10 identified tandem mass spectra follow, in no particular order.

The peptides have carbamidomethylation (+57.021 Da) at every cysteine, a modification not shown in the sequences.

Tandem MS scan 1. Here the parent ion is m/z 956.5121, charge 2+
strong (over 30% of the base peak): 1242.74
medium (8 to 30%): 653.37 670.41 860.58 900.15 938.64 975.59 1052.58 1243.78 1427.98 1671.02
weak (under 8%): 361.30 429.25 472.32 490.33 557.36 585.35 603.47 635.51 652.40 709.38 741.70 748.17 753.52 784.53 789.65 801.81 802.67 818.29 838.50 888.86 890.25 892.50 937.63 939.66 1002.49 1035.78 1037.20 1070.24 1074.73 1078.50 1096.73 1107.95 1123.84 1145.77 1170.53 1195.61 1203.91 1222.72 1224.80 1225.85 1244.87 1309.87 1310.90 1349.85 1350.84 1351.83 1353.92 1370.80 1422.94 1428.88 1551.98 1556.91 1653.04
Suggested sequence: IKNEGQPAVDAWLETLK
Probability: 99%
Could also be: -
Mods: none | Elemental formula: C86H138N22O27 | Precursor error: -0.3 ppm | Share of listed intensity explained: 69% | From protein: Oligopeptidase F (pepF, A0A0H3KGB8) | Species: Staphylococcus aureus | Observed mass: 1911.010 Da
Peaks accounted for:
ion	m/z
y3	361.30
y4	490.33
y5	603.47
y6	789.65
y7	860.58
y8	975.59
y9	1074.73
y10	1145.77
y11	1242.74
y12	1370.80
y13	1427.98
y14	1556.91
y15	1671.02
y16++	900.15
b6	670.41
b8	838.50
b9	937.63
b10	1052.58
b11	1123.84
b12	1309.87
b13	1422.94
b14	1551.98
y4-H2O	472.32
y11-H2O	1224.80
y12-NH3	1353.92
b6-H2O	652.40
b6-NH3	653.37
y11 isotope	1243.78
b12 isotope	1310.90
y13 isotope	1428.88

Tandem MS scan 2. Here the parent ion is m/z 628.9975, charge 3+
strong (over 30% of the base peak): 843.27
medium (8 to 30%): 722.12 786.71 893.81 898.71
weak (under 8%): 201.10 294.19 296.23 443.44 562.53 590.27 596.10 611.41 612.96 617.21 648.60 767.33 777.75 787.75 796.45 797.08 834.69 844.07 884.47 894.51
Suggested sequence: VTLEFAEMLNSIKDFK
Probability: 90%
Could also be: -
Mods: none | Elemental formula: C86H137N19O26S | Precursor error: +0.2 ppm | Share of listed intensity explained: 84% | From protein: Alkylhydroperoxidase AhpD family protein (NWMN_2371, A0A0H3KIR5) | Species: Staphylococcus aureus | Observed mass: 1883.971 Da
Peaks accounted for:
ion	m/z
y2	294.19
y10++	612.96
y11++	648.60
y12++	722.12
y13++	786.71
y14++	843.27
y14+++	562.53
y15++	893.81
b2	201.10
b5	590.27
b14++	796.45
b3-H2O	296.23

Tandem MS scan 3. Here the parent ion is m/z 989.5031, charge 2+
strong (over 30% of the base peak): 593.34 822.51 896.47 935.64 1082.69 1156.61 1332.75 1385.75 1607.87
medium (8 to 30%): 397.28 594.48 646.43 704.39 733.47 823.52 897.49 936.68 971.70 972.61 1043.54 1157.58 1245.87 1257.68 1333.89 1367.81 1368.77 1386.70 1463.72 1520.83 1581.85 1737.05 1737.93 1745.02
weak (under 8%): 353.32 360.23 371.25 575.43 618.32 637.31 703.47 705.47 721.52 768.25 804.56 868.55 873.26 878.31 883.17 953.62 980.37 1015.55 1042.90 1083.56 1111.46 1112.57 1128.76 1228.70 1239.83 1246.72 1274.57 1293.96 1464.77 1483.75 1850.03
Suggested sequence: KIESGMSYFITQPVYSK
Probability: 99%
Could also be: -
Mods: none | Elemental formula: C91H140N20O27S | Precursor error: -0.1 ppm | Share of listed intensity explained: 88% | From protein: 5-methyltetrahydrofolate-homocysteine methyltransferase (metH, A0A0H3KAS5) | Species: Staphylococcus aureus | Observed mass: 1976.992 Da
Peaks accounted for:
ion	m/z
y3	397.28
y5	593.34
y6	721.52
y7	822.51
y8	935.64
y9	1082.69
y10	1245.87
y11	1332.75
y12	1463.72
y13	1520.83
y14	1607.87
y15	1737.05
y16	1850.03
b3	371.25
b6	646.43
b7	733.47
b8	896.47
b9	1043.54
b10	1156.61
b11	1257.68
b12	1385.75
b14	1581.85
b15	1745.02
y5-H2O	575.43
y6-H2O	703.47
y6-NH3	704.39
y10-NH3	1228.70
b3-H2O	353.32
b11-H2O	1239.83
b12-H2O	1367.81
a6	618.32
a8	868.55
a9	1015.55
y5 isotope	594.48
y7 isotope	823.52
b8 isotope	897.49
y8 isotope	936.68
y9 isotope	1083.56
b10 isotope	1157.58
y10 isotope	1246.72
y11 isotope	1333.89
b12 isotope	1386.70
y15 isotope	1737.93

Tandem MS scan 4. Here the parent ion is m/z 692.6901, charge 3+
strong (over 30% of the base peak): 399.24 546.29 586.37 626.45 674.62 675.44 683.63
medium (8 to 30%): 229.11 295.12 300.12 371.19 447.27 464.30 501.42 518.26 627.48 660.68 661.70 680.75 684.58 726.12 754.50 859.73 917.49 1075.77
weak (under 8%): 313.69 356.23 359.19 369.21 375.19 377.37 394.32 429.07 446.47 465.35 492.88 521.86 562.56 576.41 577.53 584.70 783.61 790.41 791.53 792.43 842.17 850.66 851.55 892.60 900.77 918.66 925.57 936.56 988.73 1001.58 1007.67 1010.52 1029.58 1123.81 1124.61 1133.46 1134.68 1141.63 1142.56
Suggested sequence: M[Oxidation]KEQLNQLSAYQPGLSPR
Probability: 90%
Could also be: -
Mods: oxidation on M1 | Elemental formula: C89H146N26O29S | Precursor error: +0.7 ppm | Share of listed intensity explained: 23% | From protein: Histidinol-phosphate aminotransferase (hisC, A6QF32) | Species: Staphylococcus aureus | Observed mass: 2075.048 Da
Peaks accounted for:
ion	m/z
y3	359.19
y6	626.45
y7	754.50
y8	917.49
y9	988.73
y10	1075.77
b8	1001.58
b8++	501.42
b11++	661.70
b12++	726.12
b15++	859.73
b10-H2O	1141.63
y6 isotope	627.48
y8 isotope	918.66
b10-H2O isotope	1142.56

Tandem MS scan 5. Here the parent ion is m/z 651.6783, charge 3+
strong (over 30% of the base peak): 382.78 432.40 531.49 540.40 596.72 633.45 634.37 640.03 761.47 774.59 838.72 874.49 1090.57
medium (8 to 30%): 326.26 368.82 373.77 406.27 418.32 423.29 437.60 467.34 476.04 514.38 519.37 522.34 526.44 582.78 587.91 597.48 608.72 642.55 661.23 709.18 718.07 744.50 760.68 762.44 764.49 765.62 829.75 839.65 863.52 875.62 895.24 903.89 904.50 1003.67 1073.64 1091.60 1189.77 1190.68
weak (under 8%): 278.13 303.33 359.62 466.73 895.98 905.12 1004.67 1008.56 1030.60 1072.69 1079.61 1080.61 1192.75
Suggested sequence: ELRDHIVSEIQNLQMK
Probability: 99%
Could also be: -
Mods: none | Elemental formula: C83H141N25O27S | Precursor error: -1.0 ppm | Share of listed intensity explained: 71% | From protein: DNA repair protein RecN (recN, A0A0H3KCW4) | Species: Staphylococcus aureus | Observed mass: 1952.013 Da
Peaks accounted for:
ion	m/z
y2	278.13
y3	406.27
y4	519.37
y5	633.45
y6	761.47
y7	874.49
y8	1003.67
y9	1090.57
y10	1189.77
b4	514.38
b5++	326.26
b6	764.49
b6++	382.78
b7	863.52
b7++	432.40
b8++	476.04
b9	1079.61
b9++	540.40
b10	1192.75
b10++	596.72
b11++	661.23
b12++	718.07
b13++	774.59
b14++	838.72
y9-H2O	1072.69
b8-H2O++	466.73
b9-H2O++	531.49
b10-H2O++	587.91
b15-H2O++	895.24
y5 isotope	634.37
y6 isotope	762.44
y7 isotope	875.62
y8 isotope	1004.67
b9 isotope	1080.61
y9 isotope	1091.60
y10 isotope	1190.68

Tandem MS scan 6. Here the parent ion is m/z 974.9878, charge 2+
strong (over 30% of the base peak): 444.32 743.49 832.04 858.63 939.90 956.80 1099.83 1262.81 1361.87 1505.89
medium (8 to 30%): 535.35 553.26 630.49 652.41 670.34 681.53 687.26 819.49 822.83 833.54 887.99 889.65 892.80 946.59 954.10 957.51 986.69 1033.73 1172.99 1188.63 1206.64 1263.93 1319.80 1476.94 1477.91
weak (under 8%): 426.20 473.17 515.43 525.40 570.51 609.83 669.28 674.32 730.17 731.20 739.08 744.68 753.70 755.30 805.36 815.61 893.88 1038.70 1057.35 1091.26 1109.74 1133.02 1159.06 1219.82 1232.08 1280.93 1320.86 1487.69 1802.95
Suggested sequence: GNDGEDVYLKDIWPSIK
Probability: 99%
Could also be: -
Mods: none | Elemental formula: C88H133N21O29 | Precursor error: +1.7 ppm | Share of listed intensity explained: 69% | From protein: Aconitate hydratase A (acnA, P63433) | Species: Staphylococcus aureus | Observed mass: 1947.961 Da
Peaks accounted for:
ion	m/z
y4	444.32
y5	630.49
y6	743.49
y7	858.63
y8	986.69
y9	1099.83
y10	1262.81
y11	1361.87
y11++	681.53
y12	1476.94
y12++	739.08
y14++	832.04
y15++	889.65
b5	473.17
b7	687.26
b11	1206.64
b12	1319.80
b13	1505.89
b16	1802.95
y12-H2O++	730.17
b7-H2O	669.28
b7-NH3	670.34
b8-NH3	833.54
b11-H2O	1188.63
b13-H2O	1487.69
y16++ or b9-NH3	946.59
y6 isotope	744.68
y10 isotope	1263.93
b12 isotope	1320.86
y12 isotope	1477.91

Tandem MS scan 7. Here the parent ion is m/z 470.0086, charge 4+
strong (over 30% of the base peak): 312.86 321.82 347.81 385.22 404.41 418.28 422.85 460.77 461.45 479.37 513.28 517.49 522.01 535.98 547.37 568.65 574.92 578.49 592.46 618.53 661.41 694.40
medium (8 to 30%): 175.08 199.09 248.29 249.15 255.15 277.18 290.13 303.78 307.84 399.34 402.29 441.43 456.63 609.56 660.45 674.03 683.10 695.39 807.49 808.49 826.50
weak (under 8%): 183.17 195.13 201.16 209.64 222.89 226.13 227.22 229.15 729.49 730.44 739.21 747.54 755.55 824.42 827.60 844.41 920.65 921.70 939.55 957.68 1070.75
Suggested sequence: RLDKESDIIIFEKDR
Probability: 99%
Could also be: -
Mods: none | Elemental formula: C82H137N23O27 | Precursor error: -0.1 ppm | Share of listed intensity explained: 70% | From protein: Coenzyme A disulfide reductase (cdr, A6QFI1) | Species: Staphylococcus aureus | Observed mass: 1876.005 Da
Peaks accounted for:
ion	m/z
y1	175.08
y2	290.13
y3	418.28
y3++	209.64
y4	547.37
y5	694.40
y5++	347.81
y6	807.49
y6++	404.41
y7	920.65
y7++	460.77
y7+++	307.84
y8++	517.49
y9++	574.92
y10++	618.53
y11++	683.10
b3	385.22
b4	513.28
b5++	321.82
b6	729.49
b7	844.41
b7++	422.85
b8	957.68
b8++	479.37
b9	1070.75
b9++	535.98
b10++	592.46
b12++	730.44
y10-H2O++	609.56
y11-H2O++	674.03
b7-H2O	826.50
b8-H2O	939.55
y5 isotope	695.39
y6 isotope	808.49
b7-H2O isotope	827.60
y7 isotope	921.70

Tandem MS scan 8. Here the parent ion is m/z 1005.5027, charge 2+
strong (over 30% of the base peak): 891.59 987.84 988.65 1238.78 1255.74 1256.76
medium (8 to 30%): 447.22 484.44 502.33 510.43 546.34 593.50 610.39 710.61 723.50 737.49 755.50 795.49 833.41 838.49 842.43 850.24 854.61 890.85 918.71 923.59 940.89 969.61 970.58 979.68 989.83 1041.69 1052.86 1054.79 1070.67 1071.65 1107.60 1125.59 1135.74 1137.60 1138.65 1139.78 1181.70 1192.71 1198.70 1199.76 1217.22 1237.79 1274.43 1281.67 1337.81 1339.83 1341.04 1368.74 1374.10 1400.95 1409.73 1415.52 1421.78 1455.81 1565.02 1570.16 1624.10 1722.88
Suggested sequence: DIVINSIGQTMDLYGTNR
Probability: 99%
Could also be: -
Mods: none | Elemental formula: C85H140N24O30S | Precursor error: +1.0 ppm | Share of listed intensity explained: 43% | From protein: HTH-type transcriptional regulator (NWMN_2511, A0A0H3KAS2) | Species: Staphylococcus aureus | Observed mass: 2008.991 Da
Peaks accounted for:
ion	m/z
y5	610.39
y6	723.50
y7	838.49
y8	969.61
y9	1070.67
y10	1198.70
y11	1255.74
y12	1368.74
y13	1455.81
y16++	891.59
b7	755.50
b10	1041.69
b13	1400.95
y10-NH3	1181.70
y11-NH3	1238.78
b7-H2O	737.49
b8-NH3	795.49
b9-NH3	923.59
y9 isotope	1071.65
y10 isotope	1199.76
y11 isotope	1256.76

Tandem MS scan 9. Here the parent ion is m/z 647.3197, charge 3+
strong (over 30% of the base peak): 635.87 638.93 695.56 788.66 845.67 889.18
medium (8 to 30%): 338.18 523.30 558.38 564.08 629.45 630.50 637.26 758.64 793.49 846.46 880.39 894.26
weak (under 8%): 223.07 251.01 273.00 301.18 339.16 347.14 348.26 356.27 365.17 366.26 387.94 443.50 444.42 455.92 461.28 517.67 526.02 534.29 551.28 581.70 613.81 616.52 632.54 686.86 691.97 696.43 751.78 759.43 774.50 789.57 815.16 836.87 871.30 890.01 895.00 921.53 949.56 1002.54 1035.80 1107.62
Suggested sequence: YSNWLNQLFHGIEYR
Probability: 99%
Could also be: -
Mods: none | Elemental formula: C91H126N24O24 | Precursor error: -0.2 ppm | Share of listed intensity explained: 67% | From protein: Allophanate hydrolase subunit 2 (NWMN_0686, A0A0H3KF20) | Species: Staphylococcus aureus | Observed mass: 1938.937 Da
Peaks accounted for:
ion	m/z
y2	338.18
y5	637.26
y6	774.50
y6++	387.94
y7	921.53
y7++	461.28
y10++	638.93
y11++	695.56
y12++	788.66
y13++	845.67
y13+++	564.08
y14++	889.18
b2	251.01
b3	365.17
b4	551.28
b3-H2O	347.14
b4-NH3	534.29
a2	223.07
a4	523.30
y14-NH3++ or y14-H2O++	880.39
b3 isotope	366.26

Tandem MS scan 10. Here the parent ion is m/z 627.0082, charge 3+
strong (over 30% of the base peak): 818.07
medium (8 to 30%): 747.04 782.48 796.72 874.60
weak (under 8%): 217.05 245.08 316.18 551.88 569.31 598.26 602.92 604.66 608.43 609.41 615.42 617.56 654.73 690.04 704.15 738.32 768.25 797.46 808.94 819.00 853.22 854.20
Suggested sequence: MLAANYLSGAQNTLVGKK
Probability: 90%
Could also be: -
Mods: none | Elemental formula: C82H139N23O25S | Precursor error: -0.3 ppm | Share of listed intensity explained: 75% | From protein: Methionyl-tRNA formyltransferase (fmt, A6QGB6) | Species: Staphylococcus aureus | Observed mass: 1878.003 Da
Peaks accounted for:
ion	m/z
y12++	608.43
y13++	690.04
y14++	747.04
y15++	782.48
y16++	818.07
y17++	874.60
b2	245.08
b3	316.18
y16-H2O++	808.94
a2	217.05

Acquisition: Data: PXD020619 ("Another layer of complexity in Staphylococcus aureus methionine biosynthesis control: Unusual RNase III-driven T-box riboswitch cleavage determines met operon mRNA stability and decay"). The sample under study is from Staphylococcus aureus subsp. aureus str. Newman. The protease here was trypsin. Fragments were measured at unit resolution, so match them within 0.5 m/z.